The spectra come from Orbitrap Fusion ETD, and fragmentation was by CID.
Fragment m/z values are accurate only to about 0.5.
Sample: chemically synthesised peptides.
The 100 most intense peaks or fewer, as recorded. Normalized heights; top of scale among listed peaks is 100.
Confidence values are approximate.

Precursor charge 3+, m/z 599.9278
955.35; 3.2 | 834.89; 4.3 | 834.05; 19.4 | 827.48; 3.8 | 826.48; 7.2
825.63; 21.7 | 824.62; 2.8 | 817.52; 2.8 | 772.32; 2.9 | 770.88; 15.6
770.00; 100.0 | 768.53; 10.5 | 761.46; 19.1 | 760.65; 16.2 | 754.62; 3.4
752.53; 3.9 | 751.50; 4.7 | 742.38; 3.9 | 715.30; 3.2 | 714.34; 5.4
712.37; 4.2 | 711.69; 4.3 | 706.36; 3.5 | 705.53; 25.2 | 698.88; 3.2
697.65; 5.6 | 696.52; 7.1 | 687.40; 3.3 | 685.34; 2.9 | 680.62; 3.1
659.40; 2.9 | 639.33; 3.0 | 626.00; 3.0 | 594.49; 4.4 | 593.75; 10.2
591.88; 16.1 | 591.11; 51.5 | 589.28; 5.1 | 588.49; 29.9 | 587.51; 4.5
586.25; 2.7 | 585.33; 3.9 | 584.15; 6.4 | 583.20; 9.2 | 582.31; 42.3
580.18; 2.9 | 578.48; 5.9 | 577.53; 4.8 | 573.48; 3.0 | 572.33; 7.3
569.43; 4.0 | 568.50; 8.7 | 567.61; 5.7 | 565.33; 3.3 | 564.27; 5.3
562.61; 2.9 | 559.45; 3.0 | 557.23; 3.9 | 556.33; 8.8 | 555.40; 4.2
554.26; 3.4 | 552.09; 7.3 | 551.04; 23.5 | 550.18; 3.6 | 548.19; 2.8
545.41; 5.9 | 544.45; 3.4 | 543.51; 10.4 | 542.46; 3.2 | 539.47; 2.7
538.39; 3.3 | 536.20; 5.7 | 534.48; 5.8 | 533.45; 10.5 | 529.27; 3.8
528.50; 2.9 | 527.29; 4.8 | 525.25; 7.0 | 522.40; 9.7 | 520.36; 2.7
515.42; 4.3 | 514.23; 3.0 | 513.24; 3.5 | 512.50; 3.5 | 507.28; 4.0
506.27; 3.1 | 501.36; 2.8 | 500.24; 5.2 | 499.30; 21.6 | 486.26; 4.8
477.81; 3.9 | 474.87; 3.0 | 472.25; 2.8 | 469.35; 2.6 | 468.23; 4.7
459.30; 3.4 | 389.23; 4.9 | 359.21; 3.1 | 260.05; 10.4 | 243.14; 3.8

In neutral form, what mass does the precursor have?
The m/z less the proton mass (1.00728), all multiplied by 3, is 1796.762 Da.

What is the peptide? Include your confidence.
MQESQETHISNHLDE (prob. 99%)

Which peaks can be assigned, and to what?
260.05 b2, 389.23 b3, 513.24 y4, 533.45 y9^2, 551.04 b14^3, 556.33 y14^3, 705.53 y12^2, 714.34 y6, 768.53 b13^2, 770.00 y13^2, 834.05 y14^2

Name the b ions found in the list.
b2, b3, b13 and b14.